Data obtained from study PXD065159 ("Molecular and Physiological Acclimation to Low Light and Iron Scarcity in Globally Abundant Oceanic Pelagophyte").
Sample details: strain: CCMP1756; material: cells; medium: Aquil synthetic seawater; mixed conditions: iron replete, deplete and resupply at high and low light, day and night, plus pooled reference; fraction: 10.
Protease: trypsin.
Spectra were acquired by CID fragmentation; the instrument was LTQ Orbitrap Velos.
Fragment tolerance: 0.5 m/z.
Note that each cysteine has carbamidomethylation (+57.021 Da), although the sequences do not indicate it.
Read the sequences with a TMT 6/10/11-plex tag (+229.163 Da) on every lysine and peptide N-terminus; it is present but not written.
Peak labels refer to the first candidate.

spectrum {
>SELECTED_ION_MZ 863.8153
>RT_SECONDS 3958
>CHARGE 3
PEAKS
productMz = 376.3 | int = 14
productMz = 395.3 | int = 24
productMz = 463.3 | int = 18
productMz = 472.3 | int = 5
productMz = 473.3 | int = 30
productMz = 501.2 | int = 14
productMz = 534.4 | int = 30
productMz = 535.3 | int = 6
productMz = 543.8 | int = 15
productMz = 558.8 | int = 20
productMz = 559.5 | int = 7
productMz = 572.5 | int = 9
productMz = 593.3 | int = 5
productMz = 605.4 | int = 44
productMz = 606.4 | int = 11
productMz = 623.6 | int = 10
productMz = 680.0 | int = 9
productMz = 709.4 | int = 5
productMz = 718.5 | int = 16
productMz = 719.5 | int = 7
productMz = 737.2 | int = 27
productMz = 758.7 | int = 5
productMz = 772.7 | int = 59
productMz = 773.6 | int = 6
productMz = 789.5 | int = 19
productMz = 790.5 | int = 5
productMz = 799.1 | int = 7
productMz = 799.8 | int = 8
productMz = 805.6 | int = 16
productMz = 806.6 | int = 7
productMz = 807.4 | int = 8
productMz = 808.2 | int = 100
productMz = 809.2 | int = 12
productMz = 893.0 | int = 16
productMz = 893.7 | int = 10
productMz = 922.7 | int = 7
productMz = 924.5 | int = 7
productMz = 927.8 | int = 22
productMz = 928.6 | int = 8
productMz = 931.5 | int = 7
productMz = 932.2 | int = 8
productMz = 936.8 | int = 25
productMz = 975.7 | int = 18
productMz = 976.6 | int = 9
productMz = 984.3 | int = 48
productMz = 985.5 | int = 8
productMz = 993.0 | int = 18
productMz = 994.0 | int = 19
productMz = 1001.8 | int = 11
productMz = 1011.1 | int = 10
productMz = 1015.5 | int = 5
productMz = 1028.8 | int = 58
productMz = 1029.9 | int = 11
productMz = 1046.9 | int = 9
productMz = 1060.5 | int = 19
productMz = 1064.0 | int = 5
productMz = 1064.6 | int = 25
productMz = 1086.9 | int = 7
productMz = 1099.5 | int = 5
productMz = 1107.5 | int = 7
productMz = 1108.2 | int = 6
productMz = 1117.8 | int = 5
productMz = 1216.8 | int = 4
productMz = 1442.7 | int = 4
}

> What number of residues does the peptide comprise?
It has 19 residues.

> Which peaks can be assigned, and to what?
376.3  y1
395.3  b3^2+
463.3  y2
501.2  b5^2+
534.4  y3
535.3  y3 isotope
558.8  b6^2+
605.4  y4
606.4  y4 isotope
623.6  b7^2+
680.0  b8^2+
718.5  y5
719.5  y5 isotope
737.2  b9^2+
772.7  b10^2+
789.5  b3
790.5  b3 isotope
799.1  b11-H2O^2+
805.6  y6
806.6  y6 isotope
808.2  b11^2+
893.0  b13^2+
927.8  b14-H2O^2+
936.8  b14^2+
975.7  y8
976.6  y8 isotope
984.3  b15-H2O^2+
993.0  b15^2+ or y18-H2O^2+
1028.8  b16^2+
1107.5  b18^2+
1117.8  y10

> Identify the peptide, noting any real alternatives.
KSDPDDELNAALGSLAASK (confidence 99%)